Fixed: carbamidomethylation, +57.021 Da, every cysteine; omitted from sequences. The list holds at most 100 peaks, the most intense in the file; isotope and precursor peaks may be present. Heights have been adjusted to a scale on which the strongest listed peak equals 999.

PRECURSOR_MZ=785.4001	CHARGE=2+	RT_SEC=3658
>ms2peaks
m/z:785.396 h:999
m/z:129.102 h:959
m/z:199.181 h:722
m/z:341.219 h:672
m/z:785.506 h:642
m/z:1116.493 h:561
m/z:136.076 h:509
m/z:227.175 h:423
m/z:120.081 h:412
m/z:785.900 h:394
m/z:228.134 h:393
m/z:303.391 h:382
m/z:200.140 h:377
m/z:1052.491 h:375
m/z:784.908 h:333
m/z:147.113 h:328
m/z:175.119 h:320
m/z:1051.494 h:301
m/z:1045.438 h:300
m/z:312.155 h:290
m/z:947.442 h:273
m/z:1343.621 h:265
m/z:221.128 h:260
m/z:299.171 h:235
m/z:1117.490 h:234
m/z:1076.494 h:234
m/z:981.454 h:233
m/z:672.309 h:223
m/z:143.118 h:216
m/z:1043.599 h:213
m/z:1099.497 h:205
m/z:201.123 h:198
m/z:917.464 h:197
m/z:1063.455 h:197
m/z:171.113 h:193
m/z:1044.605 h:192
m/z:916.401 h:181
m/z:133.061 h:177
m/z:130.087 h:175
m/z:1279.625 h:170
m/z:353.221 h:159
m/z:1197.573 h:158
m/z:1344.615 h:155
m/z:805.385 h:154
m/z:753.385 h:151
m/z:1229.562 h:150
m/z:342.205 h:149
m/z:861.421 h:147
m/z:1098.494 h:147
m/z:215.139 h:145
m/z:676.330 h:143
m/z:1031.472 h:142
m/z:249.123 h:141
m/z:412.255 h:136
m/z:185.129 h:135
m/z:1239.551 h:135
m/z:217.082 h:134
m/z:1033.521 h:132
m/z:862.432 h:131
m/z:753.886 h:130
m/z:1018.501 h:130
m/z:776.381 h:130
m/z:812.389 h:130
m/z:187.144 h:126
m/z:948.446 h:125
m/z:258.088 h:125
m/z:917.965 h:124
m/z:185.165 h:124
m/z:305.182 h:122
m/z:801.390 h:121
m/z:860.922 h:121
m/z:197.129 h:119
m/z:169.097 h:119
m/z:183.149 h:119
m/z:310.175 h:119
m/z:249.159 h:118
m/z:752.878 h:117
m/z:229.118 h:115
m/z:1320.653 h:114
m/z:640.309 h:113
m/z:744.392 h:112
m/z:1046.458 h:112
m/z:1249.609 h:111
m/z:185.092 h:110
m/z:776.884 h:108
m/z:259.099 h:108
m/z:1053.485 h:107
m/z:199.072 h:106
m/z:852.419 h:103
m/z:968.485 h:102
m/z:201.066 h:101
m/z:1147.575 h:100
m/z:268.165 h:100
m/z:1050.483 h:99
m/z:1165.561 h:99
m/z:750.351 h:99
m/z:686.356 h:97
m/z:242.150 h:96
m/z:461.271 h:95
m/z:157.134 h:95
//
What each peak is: 147.113 [y(1) +K], 310.175 [y(2) +Y], 686.356 [y(5) +M[Oxidation]TK], 801.390 [y(6) +D], 916.401 [y(7) +D], 1045.438 [y(8) +E], 1116.493 [y(9) +A], 1229.562 [y(10) +L], 1343.621 [y(11) +N], 672.309 [y(11) 2+], 227.175 [b(2) +LI], 341.219 [b(3) +N], 1031.472 [b(9)], 129.102 [y(1)-H2O], 130.087 [y(1)-NH3], 981.454 [y(8)-CH4SO], 1052.491 [y(9)-CH4SO], 1098.494 [y(9)-H2O], 1279.625 [y(11)-CH4SO], 640.309 [y(11)-CH4SO 2+], 199.181 [a(2)], 776.381 [parent-H2O 2+], 785.396 [parent 2+], 299.171 [int NLA], 412.255 [int INLA], 136.076 [immonium Y], 776.884 [parent-H2O 2+ M+1], 785.900 [parent 2+ M+1], 1053.485 [y(9)-CH4SO M+1], 1117.490 [y(9) M+1], 1344.615 [y(11) M+1]
Rank 1: LINLAEDDM[Oxidation]TKYK (99%)
Modifications: oxidation on M9 | Formula: C68H112N16O24S | Calculated monoisotopic mass: 1568.7756 Da | Precursor error: +6.4 ppm | Matched intensity: 44% | Bond coverage: 10 of 12 | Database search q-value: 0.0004 | Observed mass: 1568.786 Da

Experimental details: Enzyme used for proteolysis: trypsin. Fragmentation type: HCD.